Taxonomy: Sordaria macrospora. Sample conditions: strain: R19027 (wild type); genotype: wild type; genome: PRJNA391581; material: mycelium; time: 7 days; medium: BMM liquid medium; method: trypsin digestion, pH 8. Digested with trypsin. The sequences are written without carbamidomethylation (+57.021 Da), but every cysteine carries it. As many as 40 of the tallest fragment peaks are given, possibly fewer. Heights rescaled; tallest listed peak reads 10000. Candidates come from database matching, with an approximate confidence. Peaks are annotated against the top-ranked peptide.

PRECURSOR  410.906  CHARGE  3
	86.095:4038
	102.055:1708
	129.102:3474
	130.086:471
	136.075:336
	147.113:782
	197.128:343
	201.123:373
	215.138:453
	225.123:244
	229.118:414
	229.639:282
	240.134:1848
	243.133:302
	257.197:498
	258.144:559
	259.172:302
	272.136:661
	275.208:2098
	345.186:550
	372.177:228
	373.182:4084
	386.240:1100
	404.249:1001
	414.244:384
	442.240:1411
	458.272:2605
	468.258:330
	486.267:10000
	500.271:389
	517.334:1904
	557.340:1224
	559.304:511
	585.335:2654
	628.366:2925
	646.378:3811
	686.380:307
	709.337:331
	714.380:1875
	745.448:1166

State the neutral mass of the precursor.
Using (m/z − 1.00728) × 3, the mass is 1229.696 Da.

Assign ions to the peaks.
y(1) 147.11
y(2) 275.21
y(3) 404.25
y(4) 517.33
y(4)++ 259.17
y(5) 646.38
y(6) 745.45
b(2) 272.14
b(3) 373.18
b(4) 486.27
b(5) 585.34
b(6) 714.38
y(1)-H2O 129.10
y(1)-NH3 130.09
y(2)-H2O 257.20
y(3)-H2O 386.24
y(5)-H2O 628.37
b(4)-H2O 468.26
a(3) 345.19
a(4) 458.27
a(5) 557.34
a(6) 686.38
internal TL-H2O 197.13
internal VE-CO 201.12
internal TL 215.14
internal EI-H2O 225.12
internal VE 229.12
internal EK-H2O 240.13
internal EI 243.13
internal EK 258.14
internal EIE 372.18
internal EIEK 500.27
imm. L/I 86.10
imm. E 102.06

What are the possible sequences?
RDTLVEIEKK
Probability: 0.99
Also possible: none

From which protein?
leucine--tRNA ligase (SMACR_08166, A0A8S8ZKG9), residues 30 to 39.

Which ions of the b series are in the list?
b2, b3, b4, b5 and b6.

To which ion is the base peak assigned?
The peak at m/z 486.267 is assigned to b(4), which represents the first 4 residues (RDTL), charge 1+.

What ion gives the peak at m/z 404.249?
You are looking at y(3) at m/z 404.249, which corresponds to the last 3 residues (EKK), charge 1+.